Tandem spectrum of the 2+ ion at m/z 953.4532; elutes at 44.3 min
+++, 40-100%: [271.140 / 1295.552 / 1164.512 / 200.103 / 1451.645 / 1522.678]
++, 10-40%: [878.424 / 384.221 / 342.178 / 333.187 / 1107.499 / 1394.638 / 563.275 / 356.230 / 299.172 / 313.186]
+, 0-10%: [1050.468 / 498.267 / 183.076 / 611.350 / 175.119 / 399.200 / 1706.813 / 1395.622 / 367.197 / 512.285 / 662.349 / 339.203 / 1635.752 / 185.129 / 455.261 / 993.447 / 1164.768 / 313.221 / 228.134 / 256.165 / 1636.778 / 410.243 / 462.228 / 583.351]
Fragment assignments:
175.119,y1 +R
333.187,y3 +GT
462.228,y4 +E
563.275,y5 +T
662.349,y6 +V
878.424,y8 +SE
993.447,y9 +D
1050.468,y10 +G
1107.499,y11 +G
1164.512,y12 +G
1295.552,y13 +M
1394.638,y14 +V
1451.645,y15 +G
1522.678,y16 +A
1635.752,y17 +I
1706.813,y18 +A
200.103,b2 +AQ
271.140,b3 +A
384.221,b4 +I
455.261,b5 +A
512.285,b6 +G
611.350,b7 +V
183.076,b2-NH3
367.197,b4-NH3
356.230,a4
185.129,internal AI
228.134,internal AGV
256.165,internal AIA
313.186,internal QAI
Interpretation: AQAIAGVMGGGDSEVTEGTR [99%]
Calculated mass: 1904.8898 Da; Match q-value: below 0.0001; Measured neutral mass: 1904.892 Da; Residues the ladder does not order: A1-Q2, S13-E14, G18-T19

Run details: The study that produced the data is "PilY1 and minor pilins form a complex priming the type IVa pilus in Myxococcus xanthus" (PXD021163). Origin (species): Myxococcus xanthus DK 1622. Conditions of this sample: strain: DK1622 derivative. Digestion was done with trypsin. Data acquired on Q Exactive.